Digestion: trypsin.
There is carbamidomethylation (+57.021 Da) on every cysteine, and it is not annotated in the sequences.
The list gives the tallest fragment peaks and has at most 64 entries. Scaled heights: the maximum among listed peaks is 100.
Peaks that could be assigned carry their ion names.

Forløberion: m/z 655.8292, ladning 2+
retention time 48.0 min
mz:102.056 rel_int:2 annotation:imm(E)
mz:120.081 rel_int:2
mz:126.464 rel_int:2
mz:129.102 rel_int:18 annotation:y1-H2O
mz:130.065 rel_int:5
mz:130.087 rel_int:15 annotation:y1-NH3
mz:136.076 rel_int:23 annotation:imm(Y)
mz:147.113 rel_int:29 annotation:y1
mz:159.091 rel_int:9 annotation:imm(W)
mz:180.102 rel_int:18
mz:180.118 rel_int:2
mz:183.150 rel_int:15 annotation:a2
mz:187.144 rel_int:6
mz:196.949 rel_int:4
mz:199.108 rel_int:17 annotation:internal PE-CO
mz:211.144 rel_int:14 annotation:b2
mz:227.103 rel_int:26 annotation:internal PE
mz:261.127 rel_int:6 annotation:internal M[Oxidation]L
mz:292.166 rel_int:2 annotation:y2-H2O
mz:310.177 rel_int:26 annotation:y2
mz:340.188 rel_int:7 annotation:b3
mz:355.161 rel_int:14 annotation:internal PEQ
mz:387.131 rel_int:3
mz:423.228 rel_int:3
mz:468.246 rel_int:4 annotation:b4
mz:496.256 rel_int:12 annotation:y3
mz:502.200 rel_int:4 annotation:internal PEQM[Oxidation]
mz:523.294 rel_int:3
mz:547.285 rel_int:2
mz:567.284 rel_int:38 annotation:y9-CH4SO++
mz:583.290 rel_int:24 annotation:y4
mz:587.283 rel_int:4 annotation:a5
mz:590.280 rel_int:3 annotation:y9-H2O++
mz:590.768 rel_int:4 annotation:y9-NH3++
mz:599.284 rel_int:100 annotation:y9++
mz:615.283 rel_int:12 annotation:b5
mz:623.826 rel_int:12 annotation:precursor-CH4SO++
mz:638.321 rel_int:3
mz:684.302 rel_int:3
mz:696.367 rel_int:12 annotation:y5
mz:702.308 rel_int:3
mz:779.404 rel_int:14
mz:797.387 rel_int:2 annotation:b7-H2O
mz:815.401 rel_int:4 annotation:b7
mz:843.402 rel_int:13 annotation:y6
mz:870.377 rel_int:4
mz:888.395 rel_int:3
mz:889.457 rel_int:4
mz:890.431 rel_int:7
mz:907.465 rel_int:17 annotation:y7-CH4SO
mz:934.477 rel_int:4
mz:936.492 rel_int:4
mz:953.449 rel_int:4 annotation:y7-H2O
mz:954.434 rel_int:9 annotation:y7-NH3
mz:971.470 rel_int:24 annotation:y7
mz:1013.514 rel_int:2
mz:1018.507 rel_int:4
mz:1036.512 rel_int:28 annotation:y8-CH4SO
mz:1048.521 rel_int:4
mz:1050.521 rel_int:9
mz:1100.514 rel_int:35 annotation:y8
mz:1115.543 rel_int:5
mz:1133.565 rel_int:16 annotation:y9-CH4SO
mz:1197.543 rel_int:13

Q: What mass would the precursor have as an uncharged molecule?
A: Neutral mass = 2 × (m/z − 1.00728) = 1309.644 Da.

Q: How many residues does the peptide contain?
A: 10 residues in total.

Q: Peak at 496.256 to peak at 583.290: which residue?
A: Peak-to-peak difference 87.034; matches serine (S), residue mass 87.032.

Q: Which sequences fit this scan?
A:
  LPEQM[Oxidation]LSWYK | 99%

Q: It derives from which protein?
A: Farnesyl diphosphate synthase (SMACR_03244, A0A8S9A2J7), residues 30 to 39.

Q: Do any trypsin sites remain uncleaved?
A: None.

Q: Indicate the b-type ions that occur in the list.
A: b2, b3, b4, b5 and b7.

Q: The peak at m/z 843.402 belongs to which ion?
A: The peak at m/z 843.402 is the ion y6, which here means the last 6 residues (MLSWYK), charge 1+.